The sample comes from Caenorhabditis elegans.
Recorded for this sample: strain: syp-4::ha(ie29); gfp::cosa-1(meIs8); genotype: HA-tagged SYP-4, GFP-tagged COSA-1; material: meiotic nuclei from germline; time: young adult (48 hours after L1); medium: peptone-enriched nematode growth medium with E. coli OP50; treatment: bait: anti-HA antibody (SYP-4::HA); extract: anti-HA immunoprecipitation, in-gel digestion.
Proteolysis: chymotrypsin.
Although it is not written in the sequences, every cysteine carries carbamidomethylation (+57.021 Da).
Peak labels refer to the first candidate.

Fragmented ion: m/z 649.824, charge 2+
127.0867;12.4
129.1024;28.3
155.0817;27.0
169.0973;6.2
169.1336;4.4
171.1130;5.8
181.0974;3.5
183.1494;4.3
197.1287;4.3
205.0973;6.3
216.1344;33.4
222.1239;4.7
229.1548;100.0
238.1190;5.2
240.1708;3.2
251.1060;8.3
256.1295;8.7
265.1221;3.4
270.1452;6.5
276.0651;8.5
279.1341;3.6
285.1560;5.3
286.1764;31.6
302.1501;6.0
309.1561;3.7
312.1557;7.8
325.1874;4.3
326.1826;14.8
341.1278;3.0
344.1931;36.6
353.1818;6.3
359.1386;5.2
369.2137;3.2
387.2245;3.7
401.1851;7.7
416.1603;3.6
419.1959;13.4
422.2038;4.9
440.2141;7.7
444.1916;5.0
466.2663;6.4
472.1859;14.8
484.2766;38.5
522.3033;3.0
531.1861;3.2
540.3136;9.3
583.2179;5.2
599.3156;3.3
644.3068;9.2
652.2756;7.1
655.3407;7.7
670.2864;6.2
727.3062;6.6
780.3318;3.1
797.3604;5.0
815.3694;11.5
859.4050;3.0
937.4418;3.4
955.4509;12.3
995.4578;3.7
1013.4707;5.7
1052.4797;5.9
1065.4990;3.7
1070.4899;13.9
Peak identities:
127.0867	int GP-CO
155.0817	int GP
169.1336	int PV-CO
197.1287	int PV
216.1344	b2
229.1548	y2
238.1190	int PTG-H2O
256.1295	int PTG
276.0651	int DC
286.1764	y3
312.1557	int PVD
325.1874	int QPV
326.1826	b3-H2O
341.1278	int CPT-H2O
344.1931	b3
353.1818	int PTGP
359.1386	int CPT
369.2137	y4-H2O
387.2245	y4
416.1603	int CPTG
440.2141	int QPVD
466.2663	y5-H2O
472.1859	int PVDC
484.2766	y5
522.3033	b5-H2O
540.3136	b5
644.3068	y6
655.3407	b6
670.2864	int PVDCPT
797.3604	b7-H2O
815.3694	b7
937.4418	y9-H2O
955.4509	y9
995.4578	b9-H2O
1013.4707	b9
1052.4797	b10-H2O
1065.4990	y10-H2O
1070.4899	b10
Matches:
1. SKQPVDCPTGPL - 99%
Chemical formula: C55H91N15O19S
Explained intensity: 75%
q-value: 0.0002
Species: Caenorhabditis elegans
Peptide ends: one end was not made by the enzyme
Order taken from the database: S1-K2, P4-V5, P11-L12